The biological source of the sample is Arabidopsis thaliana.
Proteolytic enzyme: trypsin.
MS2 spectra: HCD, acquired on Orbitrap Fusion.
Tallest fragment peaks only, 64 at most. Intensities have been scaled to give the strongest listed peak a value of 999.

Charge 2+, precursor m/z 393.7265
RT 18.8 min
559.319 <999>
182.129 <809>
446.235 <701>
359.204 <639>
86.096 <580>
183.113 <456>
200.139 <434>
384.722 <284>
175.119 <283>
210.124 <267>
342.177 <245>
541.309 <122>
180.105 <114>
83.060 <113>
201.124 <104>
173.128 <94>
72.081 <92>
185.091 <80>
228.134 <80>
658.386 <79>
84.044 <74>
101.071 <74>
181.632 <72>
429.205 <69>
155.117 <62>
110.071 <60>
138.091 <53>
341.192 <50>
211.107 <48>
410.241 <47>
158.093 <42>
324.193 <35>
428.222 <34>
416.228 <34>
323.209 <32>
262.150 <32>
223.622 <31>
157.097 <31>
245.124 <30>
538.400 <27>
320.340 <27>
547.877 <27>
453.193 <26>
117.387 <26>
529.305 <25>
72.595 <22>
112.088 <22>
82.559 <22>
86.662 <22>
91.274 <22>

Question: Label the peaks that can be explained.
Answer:
m/z 175.119: y1 +R
m/z 262.150: y2 +S
m/z 359.204: y3 +P
m/z 446.235: y4 +S
m/z 223.622: y4 2+
m/z 559.319: y5 +L
m/z 658.386: y6 +V
m/z 228.134: b2 +QV
m/z 158.093: y1-NH3
m/z 245.124: y2-NH3
m/z 341.192: y3-H2O
m/z 342.177: y3-NH3
m/z 428.222: y4-H2O
m/z 429.205: y4-NH3
m/z 541.309: y5-H2O
m/z 210.124: b2-H2O
m/z 211.107: b2-NH3
m/z 323.209: b3-H2O
m/z 324.193: b3-NH3
m/z 410.241: b4-H2O
m/z 101.071: a1
m/z 200.139: a2
m/z 384.722: precursor-H2O 2+
m/z 157.097: int(SP-CO)
m/z 173.128: int(LS-CO)
m/z 183.113: int(LS-H2O)
m/z 185.091: int(SP)
m/z 201.124: int(LS)
m/z 72.081: Imm-V
m/z 84.044: Imm-Q-NH3
m/z 86.096: Imm-L/I
m/z 112.088: Imm-R-NH3

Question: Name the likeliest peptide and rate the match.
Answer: QVLSPSR
How sure: high, 99%
Lower-ranked matches: none

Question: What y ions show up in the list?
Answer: y1, y2, y3, y4, y5 and y6.

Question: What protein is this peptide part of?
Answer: Calcium sensing receptor, chloroplastic (CAS, Q9FN48), residues 359 to 365; it is shared, with other genes numbering 2.